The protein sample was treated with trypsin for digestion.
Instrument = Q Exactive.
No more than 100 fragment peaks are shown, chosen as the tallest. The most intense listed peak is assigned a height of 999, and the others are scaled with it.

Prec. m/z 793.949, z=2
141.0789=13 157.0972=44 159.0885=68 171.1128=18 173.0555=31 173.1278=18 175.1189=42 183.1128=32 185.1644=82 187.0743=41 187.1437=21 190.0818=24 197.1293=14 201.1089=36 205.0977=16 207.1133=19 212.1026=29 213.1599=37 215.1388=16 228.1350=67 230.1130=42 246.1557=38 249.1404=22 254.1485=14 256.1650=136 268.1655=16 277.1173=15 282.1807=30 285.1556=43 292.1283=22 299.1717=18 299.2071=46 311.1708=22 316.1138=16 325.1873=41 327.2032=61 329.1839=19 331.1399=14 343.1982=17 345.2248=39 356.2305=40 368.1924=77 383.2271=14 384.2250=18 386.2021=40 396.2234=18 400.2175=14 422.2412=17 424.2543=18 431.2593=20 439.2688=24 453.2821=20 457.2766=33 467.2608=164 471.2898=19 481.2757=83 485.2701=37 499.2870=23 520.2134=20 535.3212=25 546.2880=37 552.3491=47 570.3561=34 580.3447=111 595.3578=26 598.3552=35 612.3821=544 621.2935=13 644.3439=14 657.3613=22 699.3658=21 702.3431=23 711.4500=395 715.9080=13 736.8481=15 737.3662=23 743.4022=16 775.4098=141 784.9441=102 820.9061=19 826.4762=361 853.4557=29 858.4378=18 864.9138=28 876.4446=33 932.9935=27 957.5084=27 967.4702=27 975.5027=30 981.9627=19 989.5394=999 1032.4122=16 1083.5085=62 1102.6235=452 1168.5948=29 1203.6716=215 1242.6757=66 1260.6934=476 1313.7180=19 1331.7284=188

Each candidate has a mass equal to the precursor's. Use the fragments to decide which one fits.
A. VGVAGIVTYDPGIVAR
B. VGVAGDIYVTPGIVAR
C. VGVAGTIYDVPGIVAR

(C)
Series b and y, matched ions: 14 for A, 15 for B and 20 for C.

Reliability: high, 99%
Interpreted peaks:
157.0972 b(2)
171.1128 internal VA
175.1189 y(1)
185.1644 internal IV-CO
187.1437 internal TI-CO
197.1293 internal VP
212.1026 internal AGT-H2O
213.1599 internal IV
215.1388 internal TI
228.1350 internal GVA
230.1130 internal AGT
246.1557 y(2)
254.1485 internal VPG
256.1650 b(3)
268.1655 internal PGI
285.1556 internal GVAG
299.2071 a(4)
327.2032 b(4)
329.1839 internal VAGT
343.1982 internal AGTI
345.2248 y(3)
356.2305 a(5)
384.2250 b(5)
457.2766 a(6)
467.2608 b(6)-H2O
485.2701 b(6)
570.3561 a(7)
580.3447 b(7)-H2O
595.3578 y(6)-NH3
598.3552 b(7)
612.3821 y(6)
657.3613 y(13)-H2O++
711.4500 y(7)
715.9080 y(14)++
743.4022 b(8)-H2O
784.9441 prec-H2O++
826.4762 y(8)
858.4378 b(9)-H2O
876.4446 b(9)
957.5084 b(10)-H2O
989.5394 y(9)
1102.6235 y(10)
1203.6716 y(11)
1242.6757 b(13)
1260.6934 y(12)
1313.7180 y(13)-H2O
1331.7284 y(13)